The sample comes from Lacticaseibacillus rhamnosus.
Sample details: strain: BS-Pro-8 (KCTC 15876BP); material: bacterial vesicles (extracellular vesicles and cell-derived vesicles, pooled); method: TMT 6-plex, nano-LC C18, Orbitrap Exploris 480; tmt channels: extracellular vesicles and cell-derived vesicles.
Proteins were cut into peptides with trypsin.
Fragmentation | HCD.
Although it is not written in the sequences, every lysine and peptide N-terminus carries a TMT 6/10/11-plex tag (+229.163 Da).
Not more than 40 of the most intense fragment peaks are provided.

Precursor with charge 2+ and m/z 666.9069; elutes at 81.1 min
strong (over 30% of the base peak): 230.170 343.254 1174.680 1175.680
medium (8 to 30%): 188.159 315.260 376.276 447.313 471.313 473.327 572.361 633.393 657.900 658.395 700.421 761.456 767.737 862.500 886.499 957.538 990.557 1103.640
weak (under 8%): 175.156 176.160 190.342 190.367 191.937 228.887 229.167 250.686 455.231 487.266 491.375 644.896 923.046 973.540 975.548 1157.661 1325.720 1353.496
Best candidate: IQTQWAK (confident)
Molecular formula: C56[13C]8H103N13[15N]2O15
Intensity explained: 58%
Bond coverage: 6 of 6
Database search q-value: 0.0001
Peak identities: y1 376.276; y2 447.313; y3 633.393; y4 761.456; y5 862.500; y6 990.557; b1 343.254; b2 471.313; b3 572.361; b4 700.421; b5 886.499; b6 957.538; y6-NH3 973.540; y6-NH3²⁺ 487.266; a1 315.260; precursor-H2O²⁺ 657.900; precursor-NH3²⁺ 658.395; whole tag 230.170